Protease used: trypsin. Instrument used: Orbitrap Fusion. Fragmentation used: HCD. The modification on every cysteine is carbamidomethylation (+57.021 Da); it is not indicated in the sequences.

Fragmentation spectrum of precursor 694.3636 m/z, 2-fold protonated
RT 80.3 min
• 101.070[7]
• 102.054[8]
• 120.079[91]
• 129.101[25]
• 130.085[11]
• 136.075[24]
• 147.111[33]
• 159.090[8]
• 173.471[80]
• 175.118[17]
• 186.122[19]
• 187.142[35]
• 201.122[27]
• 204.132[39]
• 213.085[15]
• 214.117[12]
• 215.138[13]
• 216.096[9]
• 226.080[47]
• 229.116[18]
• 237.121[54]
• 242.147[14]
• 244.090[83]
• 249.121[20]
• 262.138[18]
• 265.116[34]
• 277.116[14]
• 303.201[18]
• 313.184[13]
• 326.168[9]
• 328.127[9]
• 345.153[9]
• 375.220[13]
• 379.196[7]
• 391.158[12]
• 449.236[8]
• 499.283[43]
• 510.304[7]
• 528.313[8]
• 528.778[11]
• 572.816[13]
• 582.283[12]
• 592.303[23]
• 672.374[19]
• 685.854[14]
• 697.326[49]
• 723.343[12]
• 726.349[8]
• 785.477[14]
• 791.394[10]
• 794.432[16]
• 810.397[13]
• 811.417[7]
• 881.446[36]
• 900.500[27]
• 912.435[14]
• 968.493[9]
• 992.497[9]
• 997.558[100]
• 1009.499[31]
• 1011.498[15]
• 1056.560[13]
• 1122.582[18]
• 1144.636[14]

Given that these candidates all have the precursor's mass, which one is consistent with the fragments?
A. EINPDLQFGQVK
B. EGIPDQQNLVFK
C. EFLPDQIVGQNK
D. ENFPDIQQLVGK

Choice D, ENFPDIQQLVGK.

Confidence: 0.99
Fragment matches: y1 at 147.111, y2 at 204.132, y3 at 303.201, y7 at 785.477, y8 at 900.500, y9 at 997.558, y9 2+ at 499.283, y10 2+ at 572.816, b2 at 244.090, b3 at 391.158, y1-H2O at 129.101, y1-NH3 at 130.085, y2-H2O at 186.122, b2-H2O at 226.080, a1 at 102.054, a2 at 216.096, internal DI-CO at 201.122, internal PD at 213.085, internal DI at 229.116, internal IQ at 242.147, internal PDI at 326.168, internal PDIQQ at 582.283, Q immonium at 101.070, F immonium at 120.079
Probable co-eluting peptide: TYLQALPYFDR, charge 2, m/z 693.86; its peaks: y1 at 175.118, b2 at 265.116, y5 at 697.326, y7 at 881.446, y8 at 1009.499, y9 at 1122.582